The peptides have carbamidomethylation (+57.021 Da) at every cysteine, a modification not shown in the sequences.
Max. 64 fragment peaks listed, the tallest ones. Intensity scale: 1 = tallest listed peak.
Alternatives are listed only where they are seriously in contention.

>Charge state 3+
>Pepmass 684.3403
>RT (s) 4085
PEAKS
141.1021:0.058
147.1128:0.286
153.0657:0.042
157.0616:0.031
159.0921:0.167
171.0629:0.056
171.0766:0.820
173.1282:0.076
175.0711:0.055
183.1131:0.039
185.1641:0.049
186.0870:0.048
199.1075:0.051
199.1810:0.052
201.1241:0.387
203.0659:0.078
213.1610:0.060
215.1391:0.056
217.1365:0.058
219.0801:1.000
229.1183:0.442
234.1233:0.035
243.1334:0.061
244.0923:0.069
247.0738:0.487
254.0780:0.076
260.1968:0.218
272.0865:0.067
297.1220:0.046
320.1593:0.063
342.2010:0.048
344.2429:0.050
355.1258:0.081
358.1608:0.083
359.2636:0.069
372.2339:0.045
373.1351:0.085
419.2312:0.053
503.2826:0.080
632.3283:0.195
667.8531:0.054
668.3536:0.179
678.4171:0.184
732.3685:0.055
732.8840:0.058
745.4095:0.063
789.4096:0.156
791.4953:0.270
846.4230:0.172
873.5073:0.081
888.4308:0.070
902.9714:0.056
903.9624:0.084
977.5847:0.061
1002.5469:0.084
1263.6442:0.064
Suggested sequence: DMIDLEANFEKIENELK
Probability: 99%
Mods: none; Calculated mass: 2049.9929 Da; Backbone bonds with an ion: 12 of 16; Protein match: V-type proton ATPase 116 kDa subunit a 1 (Atp6v0a1, Q9Z1G4); Protein positions: 93-109; Stretches of unproven order: D1-M2, D4-L5, N8-F9, N14-E15
Peak identities: 147.11: y1, 219.08: a2, 247.07: b2, 260.20: y2, 342.20: int(IDL), 355.13: int(ENE-H2O), 358.16: int(DLE), 373.14: int(ENE), 503.28: y4, 632.33: y5, 667.85: y11++, 732.37: y12++, 745.41: y6, 846.42: y14++, 873.51: y7, 902.97: y15++, 1002.55: y8, 1263.64: y10

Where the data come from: Sample source (organism): Mus musculus. Conditions of this sample: strain: GAN-KP gastric cancer cells; material: extracellular vesicles from conditioned medium. Digestion of the proteins employed trypsin. The spectra were recorded on Q Exactive.